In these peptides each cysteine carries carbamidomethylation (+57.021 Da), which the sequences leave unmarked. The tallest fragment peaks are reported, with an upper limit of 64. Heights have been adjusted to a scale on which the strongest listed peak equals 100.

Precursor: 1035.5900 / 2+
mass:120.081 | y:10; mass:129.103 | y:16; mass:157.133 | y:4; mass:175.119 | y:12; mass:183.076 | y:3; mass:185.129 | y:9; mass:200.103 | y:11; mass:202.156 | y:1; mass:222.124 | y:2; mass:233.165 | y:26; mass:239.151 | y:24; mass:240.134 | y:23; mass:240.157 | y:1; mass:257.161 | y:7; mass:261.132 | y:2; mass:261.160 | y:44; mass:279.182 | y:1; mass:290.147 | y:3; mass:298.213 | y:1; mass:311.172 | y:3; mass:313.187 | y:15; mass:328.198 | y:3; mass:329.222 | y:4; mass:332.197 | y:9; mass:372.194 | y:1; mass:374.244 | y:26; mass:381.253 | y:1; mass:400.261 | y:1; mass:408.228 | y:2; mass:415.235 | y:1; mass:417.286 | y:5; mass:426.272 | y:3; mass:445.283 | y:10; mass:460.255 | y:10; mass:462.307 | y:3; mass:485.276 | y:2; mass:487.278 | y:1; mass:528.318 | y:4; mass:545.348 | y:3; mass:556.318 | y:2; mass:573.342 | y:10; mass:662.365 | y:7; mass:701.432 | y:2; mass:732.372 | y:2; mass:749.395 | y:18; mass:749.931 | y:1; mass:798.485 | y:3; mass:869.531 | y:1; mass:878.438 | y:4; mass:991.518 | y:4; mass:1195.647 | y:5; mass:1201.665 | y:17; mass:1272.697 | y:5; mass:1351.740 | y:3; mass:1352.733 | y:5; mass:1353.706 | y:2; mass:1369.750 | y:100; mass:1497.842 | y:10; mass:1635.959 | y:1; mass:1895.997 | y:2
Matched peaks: 175.119 y1; 290.147 y2; 662.365 y5; 749.395 y6; 878.438 y7; 991.518 y8; 1201.665 y10; 1272.697 y11; 1369.750 y12; 1497.842 y13; 261.160 b2; 374.244 b3; 445.283 b4; 573.342 b5; 701.432 b6; 798.485 b7; 869.531 b8; 732.372 y6-NH3; 1351.740 y12-H2O; 1352.733 y12-NH3; 556.318 b5-NH3; 233.165 a2; 417.286 a4; 545.348 a5; 157.133 internal LA-CO; 185.129 internal LA; 200.103 internal AQ; 257.161 internal QK; 313.187 internal LAQ; 328.198 internal AQK; 332.197 internal FLA; 460.255 internal FLAQ; 120.081 immonium F
ID: IFLAQKPAPLLESPFKDR [0.99]
Mods: none | Theoretical neutral mass: 2069.1673 Da | Error: -0.9 ppm | Taxon: Homo sapiens | Neutral mass: 2069.165 Da | Order not shown by the fragments: I1-F2, P9-L10, P14-K16

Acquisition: Sampled organism(s): Homo sapiens. Digestion: trypsin. The spectra were recorded with HCD fragmentation.